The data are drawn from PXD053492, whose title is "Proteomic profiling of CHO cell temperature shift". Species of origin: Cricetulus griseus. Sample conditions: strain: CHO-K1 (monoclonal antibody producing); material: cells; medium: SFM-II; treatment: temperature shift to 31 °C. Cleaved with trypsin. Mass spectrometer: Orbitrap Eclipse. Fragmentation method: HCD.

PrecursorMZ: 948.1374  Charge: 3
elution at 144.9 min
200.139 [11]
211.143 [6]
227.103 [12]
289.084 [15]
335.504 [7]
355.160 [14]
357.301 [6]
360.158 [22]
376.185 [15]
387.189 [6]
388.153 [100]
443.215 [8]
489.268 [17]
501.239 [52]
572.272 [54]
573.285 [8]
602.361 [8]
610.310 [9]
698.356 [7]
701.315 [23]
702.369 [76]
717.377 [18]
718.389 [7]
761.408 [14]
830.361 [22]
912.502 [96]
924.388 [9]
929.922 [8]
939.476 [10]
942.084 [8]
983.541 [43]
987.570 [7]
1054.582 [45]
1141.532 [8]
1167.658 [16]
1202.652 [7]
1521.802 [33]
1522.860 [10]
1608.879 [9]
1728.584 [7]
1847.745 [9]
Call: (ac)-MDVLAEEFGSLSPEQLAAPIPTVEEK 0.99
Error: -3.2 ppm | Explained intensity: 76% | Protein: DNA-directed RNA polymerase subunit beta (Polr3b, G3HNW4) | Species: Cricetulus griseus | Precursor neutral mass: 2841.390 Da
Marked peaks:
211.143	internal-PI
227.103	internal-PE
289.084	b2+
355.160	internal-PEQ
360.158	a3+
387.189	y3-H2O+
388.153	b3+
443.215	internal-LAEE
501.239	b4+
572.272	b5+
701.315	b6+
702.369	y6+
761.408	y14++
830.361	b7+
912.502	y8+
983.541	y9+
1054.582	y10+
1167.658	y11+
1521.802	y14+